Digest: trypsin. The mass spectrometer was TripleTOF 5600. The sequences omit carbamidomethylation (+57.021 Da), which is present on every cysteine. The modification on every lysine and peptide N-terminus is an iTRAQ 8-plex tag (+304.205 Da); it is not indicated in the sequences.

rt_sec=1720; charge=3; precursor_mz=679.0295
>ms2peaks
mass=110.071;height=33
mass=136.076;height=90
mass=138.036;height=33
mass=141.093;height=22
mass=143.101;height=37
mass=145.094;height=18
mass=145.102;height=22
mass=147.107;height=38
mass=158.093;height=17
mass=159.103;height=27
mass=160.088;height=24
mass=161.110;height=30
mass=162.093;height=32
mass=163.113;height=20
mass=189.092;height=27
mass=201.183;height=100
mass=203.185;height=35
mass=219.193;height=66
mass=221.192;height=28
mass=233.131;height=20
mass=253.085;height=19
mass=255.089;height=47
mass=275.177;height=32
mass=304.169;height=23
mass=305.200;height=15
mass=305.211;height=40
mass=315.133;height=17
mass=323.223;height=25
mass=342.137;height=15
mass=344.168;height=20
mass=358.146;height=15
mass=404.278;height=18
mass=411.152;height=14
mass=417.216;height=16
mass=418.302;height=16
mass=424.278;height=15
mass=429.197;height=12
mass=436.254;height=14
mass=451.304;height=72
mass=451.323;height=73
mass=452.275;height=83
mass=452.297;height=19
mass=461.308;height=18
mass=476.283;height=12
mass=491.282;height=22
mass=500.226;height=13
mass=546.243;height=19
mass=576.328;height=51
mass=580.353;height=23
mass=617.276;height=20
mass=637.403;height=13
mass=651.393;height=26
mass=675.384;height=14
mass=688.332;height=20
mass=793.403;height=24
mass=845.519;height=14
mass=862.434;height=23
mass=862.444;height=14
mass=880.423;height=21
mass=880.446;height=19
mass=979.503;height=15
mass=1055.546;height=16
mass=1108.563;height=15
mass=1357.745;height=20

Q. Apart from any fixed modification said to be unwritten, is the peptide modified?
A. Yes, it bears deamidation on N4.

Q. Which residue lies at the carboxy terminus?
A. Lysine (K)

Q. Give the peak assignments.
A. 136.076 imm. Y, 452.275 b1, 451.323 y1, 305.211 intact tag, 651.393 y3, 793.403 b4, 580.353 y2, 862.434 b5-H2O, 880.446 b5, 979.503 b6, 1108.563 b7, 424.278 a1

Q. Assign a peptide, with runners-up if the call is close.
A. FPEN(+0.98)SVELYAEK
Assignment confidence: 98%

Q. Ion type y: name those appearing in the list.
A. y1, y2 and y3.

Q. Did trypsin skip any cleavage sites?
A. None present.